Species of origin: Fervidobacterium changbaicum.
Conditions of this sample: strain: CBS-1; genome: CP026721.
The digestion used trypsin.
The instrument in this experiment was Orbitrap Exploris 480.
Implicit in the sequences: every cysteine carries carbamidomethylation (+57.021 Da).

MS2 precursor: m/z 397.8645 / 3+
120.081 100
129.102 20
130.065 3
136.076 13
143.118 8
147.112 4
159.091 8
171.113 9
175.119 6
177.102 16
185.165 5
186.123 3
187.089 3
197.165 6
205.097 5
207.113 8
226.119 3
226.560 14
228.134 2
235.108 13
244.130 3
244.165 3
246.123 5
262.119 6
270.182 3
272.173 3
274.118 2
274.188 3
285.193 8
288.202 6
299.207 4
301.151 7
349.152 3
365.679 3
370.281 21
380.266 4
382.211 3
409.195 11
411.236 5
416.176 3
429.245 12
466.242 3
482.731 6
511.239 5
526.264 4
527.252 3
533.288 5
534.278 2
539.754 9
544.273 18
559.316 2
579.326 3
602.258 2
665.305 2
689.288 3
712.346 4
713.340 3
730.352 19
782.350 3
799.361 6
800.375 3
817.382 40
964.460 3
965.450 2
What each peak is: 147.112 (y1+ +K); 301.151 (y3+ +N(-17.03)G); 429.245 (y4+ +K); 544.273 (y5+ +D); 730.352 (y6+ +W); 365.679 (y6++); 817.382 (y7+ +S); 409.195 (y7++); 964.460 (y8+ +F); 482.731 (y8++); 511.239 (y9++ +G); 539.754 (y10++ +G); 171.113 (b2+ +LG); 228.134 (b3+ +G); 129.102 (y1-H2O+); 186.123 (y2-H2O+); 411.236 (y4-H2O+); 526.264 (y5-H2O+); 712.346 (y6-H2O+); 143.118 (a2+); 177.102 (int GF-CO); 205.097 (int GF); 207.113 (int FS-CO); 226.119 (int KN(-17.03)); 235.108 (int FS); 244.130 (int DK); 246.123 (int SW-CO); 262.119 (int GGF); 274.118 (int SW); 349.152 (int GGFS); 120.081 (immonium F); 159.091 (immonium W)
Leading candidate: LGGFSWDKN(-17.03)GK (75%)
Observed mass: 1190.572 Da